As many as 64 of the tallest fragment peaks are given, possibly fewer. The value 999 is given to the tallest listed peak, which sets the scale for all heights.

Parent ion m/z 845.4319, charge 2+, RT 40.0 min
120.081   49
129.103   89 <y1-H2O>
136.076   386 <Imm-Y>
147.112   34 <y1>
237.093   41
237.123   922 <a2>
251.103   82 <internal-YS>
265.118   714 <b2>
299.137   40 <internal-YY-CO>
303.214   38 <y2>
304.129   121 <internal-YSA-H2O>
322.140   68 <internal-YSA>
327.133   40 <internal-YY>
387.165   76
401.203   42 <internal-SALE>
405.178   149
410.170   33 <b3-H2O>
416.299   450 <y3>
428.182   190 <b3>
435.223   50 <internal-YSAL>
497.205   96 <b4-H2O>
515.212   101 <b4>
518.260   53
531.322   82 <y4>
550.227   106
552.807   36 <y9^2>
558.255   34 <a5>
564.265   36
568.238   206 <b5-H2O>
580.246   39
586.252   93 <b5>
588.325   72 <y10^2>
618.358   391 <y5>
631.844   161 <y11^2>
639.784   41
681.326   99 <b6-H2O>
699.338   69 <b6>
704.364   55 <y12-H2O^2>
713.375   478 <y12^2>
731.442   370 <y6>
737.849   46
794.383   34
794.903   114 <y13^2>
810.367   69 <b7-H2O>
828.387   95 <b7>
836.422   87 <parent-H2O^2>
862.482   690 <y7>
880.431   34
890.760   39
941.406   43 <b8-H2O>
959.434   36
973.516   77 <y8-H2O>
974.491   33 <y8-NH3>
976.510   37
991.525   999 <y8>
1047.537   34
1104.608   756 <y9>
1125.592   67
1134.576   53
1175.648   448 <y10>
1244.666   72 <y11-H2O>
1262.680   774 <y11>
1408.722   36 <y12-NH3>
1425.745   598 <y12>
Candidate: TYYSALEMLSDLRK (0.99)
Chemical formula: C75H120N18O24S; Calculated mass: 1688.8444 Da; Explained intensity: 92%; Protein match: Zinc-dependent metalloprotease (Celly_1656, F0RAS4); Residues: 712-725; Observed mass: 1688.849 Da; Order taken from the database: none

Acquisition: Species listed for the study: Cellulophaga lytica and Pseudosulfitobacter pseudonitzschiae. Recorded for this sample: material: cells from agar colonies; medium: RMAR agar (1.2% agar). Peptides were produced with trypsin as the protease. Spectra were acquired by HCD fragmentation; the instrument was Orbitrap Exploris 480.